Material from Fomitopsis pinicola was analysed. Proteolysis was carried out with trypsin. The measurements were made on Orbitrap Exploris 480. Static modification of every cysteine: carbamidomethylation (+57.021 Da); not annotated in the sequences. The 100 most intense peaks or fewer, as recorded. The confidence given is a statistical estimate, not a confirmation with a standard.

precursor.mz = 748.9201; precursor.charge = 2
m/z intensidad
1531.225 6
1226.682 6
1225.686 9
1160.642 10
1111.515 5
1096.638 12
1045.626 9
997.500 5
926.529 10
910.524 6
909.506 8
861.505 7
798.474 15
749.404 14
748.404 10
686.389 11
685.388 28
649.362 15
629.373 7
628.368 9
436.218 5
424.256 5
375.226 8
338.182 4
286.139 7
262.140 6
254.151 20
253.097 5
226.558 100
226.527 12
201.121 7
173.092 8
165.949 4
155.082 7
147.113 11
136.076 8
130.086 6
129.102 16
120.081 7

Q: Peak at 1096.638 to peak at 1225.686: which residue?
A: Spacing 129.048 -> glutamate (E), residue mass 129.043.

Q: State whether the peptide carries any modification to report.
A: No, none to report.

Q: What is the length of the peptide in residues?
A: 15 residues in total.

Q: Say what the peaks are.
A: 129.10: y(1)-18 | 130.09: y(1)-17 | 147.11: y(1) | 155.08: b(2)-18 | 173.09: b(2) | 254.15: b(3)-18 | 262.14: y(2) | 286.14: VEG internal | 375.23: y(3) | 628.37: y(6) | 629.37: y(6) iso1 | 685.39: y(7) | 686.39: y(7) iso1 | 798.47: y(8) | 909.51: y(9)-17 | 926.53: y(9) | 1096.64: y(11) | 1225.69: y(12) | 1226.68: y(12) iso1

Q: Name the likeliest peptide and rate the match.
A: ATVEGLQLGPGVLDK
Chance of being right: 0.99

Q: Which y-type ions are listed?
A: y1, y2, y3, y6, y7, y8, y9, y11 and y12.

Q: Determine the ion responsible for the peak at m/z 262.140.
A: Ion: y(2). m/z: 262.140. Corresponds to the last 2 residues (DK), charge 1+.

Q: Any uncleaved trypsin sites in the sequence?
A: Missed sites: 0.

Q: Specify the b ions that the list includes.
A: b2.